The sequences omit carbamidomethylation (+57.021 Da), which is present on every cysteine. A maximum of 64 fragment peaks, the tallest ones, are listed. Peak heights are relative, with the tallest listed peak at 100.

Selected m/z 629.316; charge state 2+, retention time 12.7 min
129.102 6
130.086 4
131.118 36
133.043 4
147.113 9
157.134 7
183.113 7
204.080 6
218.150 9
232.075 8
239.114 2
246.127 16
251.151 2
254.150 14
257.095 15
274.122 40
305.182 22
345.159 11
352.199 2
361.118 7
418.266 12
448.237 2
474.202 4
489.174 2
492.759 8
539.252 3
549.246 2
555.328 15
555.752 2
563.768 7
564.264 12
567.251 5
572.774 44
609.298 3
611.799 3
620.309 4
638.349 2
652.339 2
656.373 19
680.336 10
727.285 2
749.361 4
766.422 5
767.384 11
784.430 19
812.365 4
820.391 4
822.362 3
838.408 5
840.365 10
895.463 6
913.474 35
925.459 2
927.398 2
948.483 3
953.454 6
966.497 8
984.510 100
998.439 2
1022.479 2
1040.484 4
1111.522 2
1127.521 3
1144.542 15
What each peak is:
mz,ion
147.113,y1+
218.150,y2+
305.182,y3+
418.266,y4+
555.328,y5+
656.373,y6+
784.430,y7+
913.474,y8+
984.510,y9+
492.759,y9++
1144.542,y10+
572.774,y10++
274.122,b2+
345.159,b3+
474.202,b4+
840.365,b7+
953.454,b8+
1040.484,b9+
1111.522,b10+
129.102,y1-H2O+
130.086,y1-NH3+
766.422,y7-H2O+
895.463,y8-H2O+
448.237,y8-H2O++
966.497,y9-H2O+
1127.521,y10-NH3+
563.768,y10-H2O++
564.264,y10-NH3++
822.362,b7-H2O+
1022.479,b9-H2O+
246.127,a2+
925.459,a8+
620.309,p-H2O++
204.080,internal CA-CO
232.075,internal CA
239.114,internal TH
251.151,internal HL
352.199,internal THL
361.118,internal CAE
489.174,internal CAEQ
133.043,immonium C(cam)
Match: LCAEQTHLSAK
Confidence in the match: 0.99
Also possible: none
Cleavages seen: 10 of 10; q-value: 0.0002; Source protein: Integration host factor subunit beta (ihfB, Q9KQT4); Location: 10-20; Measured neutral mass: 1256.617 Da; Stretches of unproven order: none

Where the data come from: The sample was taken from Vibrio cholerae O1 biovar El Tor str. N16961. enzyme=trypsin. Which instrument? Orbitrap Fusion Lumos.